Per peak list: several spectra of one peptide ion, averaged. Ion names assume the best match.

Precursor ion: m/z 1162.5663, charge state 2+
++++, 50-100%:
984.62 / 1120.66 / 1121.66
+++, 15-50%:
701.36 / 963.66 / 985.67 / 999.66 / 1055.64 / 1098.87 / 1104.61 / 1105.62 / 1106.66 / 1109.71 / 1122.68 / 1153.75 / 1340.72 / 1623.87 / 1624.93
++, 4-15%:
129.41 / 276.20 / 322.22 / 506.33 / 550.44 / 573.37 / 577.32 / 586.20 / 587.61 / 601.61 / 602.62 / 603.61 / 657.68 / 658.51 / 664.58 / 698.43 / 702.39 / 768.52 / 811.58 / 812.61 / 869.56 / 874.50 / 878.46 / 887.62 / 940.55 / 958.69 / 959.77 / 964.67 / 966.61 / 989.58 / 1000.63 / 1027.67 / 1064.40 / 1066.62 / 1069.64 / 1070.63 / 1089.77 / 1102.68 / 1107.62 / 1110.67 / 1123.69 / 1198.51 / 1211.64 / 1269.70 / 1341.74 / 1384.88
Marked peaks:
276.20,y2 +EK
506.33,y4 +TE
577.32,y5 +A
887.62,y9
984.62,y10 +P
1055.64,y11 +A
1384.88,y14 +EEA
1623.87,y17 +PAA
1098.87,y22++
573.37,b5
701.36,b6 +K
940.55,b9 +PAA
1069.64,b10 +E
1198.51,b11 +E
1269.70,b12 +A
1340.72,b13 +A
874.50,b18++
966.61,y10-H2O
1089.77,b22++ or y22-H2O++
1153.75,precursor-H2O++
985.67,y10 iso1
1341.74,b13 iso1
1624.93,y17 iso1
Rank 1: KGEEEKPAAEEAAPPAAAATEEK - confident
Mods: none; Formula: C98H158N26O39; Calculated monoisotopic mass: 2323.1179 Da; Bond coverage: 12 of 22

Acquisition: The sample originates from Zea mays. Peptide fragmentation: HCD. Fragments were measured at unit resolution, so match them within 0.5 m/z.